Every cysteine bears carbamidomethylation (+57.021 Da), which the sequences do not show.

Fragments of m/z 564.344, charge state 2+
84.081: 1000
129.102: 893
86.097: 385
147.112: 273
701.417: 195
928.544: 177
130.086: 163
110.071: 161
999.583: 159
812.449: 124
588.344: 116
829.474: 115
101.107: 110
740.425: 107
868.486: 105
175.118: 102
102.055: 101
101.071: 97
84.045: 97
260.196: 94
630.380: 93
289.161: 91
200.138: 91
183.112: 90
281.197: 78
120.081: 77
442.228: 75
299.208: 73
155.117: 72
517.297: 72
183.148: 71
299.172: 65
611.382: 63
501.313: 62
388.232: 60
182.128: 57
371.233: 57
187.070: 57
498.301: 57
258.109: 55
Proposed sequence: KAVQALEQIK, confident
Modifications: none
Theoretical neutral mass: 1126.6710 Da
Intensity explained: 85%
Backbone bonds with an ion: 9 of 9
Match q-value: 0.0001
From protein: AAEL010756-PA (AaeL_AAEL010756, Q0IEG9)
Location: 102-111
Species: Aedes aegypti
Explained peaks: imm(K-NH3) at 84.081, y1-H2O at 129.102, imm(L/I) at 86.097, y1 at 147.112, y6 at 701.417, y8 at 928.544, y1-NH3 at 130.086, y9 at 999.583, y7-NH3 at 812.449, y7 at 829.474, a1 at 101.107, b7 at 740.425, b8 at 868.486, imm(E) at 102.055, imm(Q) at 101.071, imm(E-H2O) at 84.045, y2 at 260.196, y5 at 630.380, b2 at 200.138, b2-NH3 at 183.112, b3-H2O at 281.197, internal-QALE at 442.228, b3 at 299.208, y4 at 517.297, internal-AVQ at 299.172, b6 at 611.382, b2-H2O at 182.128, b5 at 498.301, internal-EQ at 258.109

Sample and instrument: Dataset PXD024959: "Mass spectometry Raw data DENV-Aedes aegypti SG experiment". Species listed for the study: Aedes aegypti and Dengue virus. The proteins underwent trypsin digestion.